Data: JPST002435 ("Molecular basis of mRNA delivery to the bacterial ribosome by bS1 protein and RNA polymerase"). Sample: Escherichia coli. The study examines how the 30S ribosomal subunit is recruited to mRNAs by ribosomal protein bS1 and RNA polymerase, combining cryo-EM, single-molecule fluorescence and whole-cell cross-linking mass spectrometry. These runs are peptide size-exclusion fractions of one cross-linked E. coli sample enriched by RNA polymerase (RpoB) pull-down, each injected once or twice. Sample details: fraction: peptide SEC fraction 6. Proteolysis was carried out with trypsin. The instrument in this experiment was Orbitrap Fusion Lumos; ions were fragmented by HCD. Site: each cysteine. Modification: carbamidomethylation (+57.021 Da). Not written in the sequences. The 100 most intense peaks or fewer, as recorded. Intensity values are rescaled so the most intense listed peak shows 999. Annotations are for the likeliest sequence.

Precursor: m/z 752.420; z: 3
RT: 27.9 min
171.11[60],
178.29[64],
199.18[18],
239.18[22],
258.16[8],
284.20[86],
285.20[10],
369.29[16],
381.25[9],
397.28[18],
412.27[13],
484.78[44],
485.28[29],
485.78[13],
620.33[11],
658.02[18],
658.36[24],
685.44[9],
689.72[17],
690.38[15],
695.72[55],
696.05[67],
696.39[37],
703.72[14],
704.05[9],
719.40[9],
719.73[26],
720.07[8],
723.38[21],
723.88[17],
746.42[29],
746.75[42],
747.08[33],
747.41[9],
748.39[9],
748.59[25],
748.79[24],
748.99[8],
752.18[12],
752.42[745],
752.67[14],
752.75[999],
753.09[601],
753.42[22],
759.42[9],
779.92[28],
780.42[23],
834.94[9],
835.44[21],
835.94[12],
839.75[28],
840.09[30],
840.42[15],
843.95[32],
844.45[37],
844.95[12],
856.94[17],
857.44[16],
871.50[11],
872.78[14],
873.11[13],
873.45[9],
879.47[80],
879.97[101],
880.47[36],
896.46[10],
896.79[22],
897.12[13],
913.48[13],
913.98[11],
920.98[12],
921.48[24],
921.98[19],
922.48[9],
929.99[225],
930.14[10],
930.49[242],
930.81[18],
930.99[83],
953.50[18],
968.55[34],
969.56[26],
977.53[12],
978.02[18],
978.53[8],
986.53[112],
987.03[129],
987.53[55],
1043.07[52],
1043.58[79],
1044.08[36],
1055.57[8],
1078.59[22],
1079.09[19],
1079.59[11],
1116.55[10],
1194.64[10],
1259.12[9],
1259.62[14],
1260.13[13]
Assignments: y3 +HKK (412.27), y6 +FAE (759.42), y8 +GH (953.50), y10 +LQ (1194.64), y12^2 +NH (723.38), y13^2 +I (779.92), y14^2 +Q (843.95), y15^2 +A (879.47), y16^2 +T (929.99), y17^2 +L (986.53), y17^3 (658.02), y18^2 +L (1043.07), y18^3 (695.72), y19^2 +A (1078.59), y19^3 (719.40), b2 +VA (171.11), b3 +L (284.20), b4 +L (397.28), y14-H2O^2 (834.94), y14-NH3^2 (835.44), y16-H2O^2 (920.98), y16-NH3^2 (921.48), y17-H2O^2 (977.53), y17-NH3^2 (978.02), a4 (369.29), prec-H2O^3 (746.42), prec^3 (752.42), b3 M+1 (285.20), y17^3 M+1 (658.36), y18^3 M+1 (696.05), y18^3 M+2 (696.39), y12^2 M+1 (723.88), prec-H2O^3 M+1 (746.75), prec-H2O^3 M+2 (747.08), prec-H2O^3 M+3 (747.41), prec^3 M+1 (752.75), prec^3 M+2 (753.09), prec^3 M+3 (753.42), y13^2 M+1 (780.42), y14-NH3^2 M+1 (835.94), y14^2 M+1 (844.45), y14^2 M+2 (844.95), y15^2 M+1 (879.97), y15^2 M+2 (880.47), y16-NH3^2 M+1 (921.98), y16-NH3^2 M+2 (922.48), y16^2 M+1 (930.49), y16^2 M+2 (930.99), y17-NH3^2 M+1 (978.53), y17^2 M+1 (987.03), y17^2 M+2 (987.53), y18^2 M+1 (1043.58), y18^2 M+2 (1044.08), y19^2 M+1 (1079.09), y19^2 M+2 (1079.59)
Assignment: VALLTAQINHLQGHFAEHKK
Est. probability: 0.99
Runners-up: none
Chemical formula: C102H163N31O27; Matched intensity: 85%; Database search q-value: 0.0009; Organism: Escherichia coli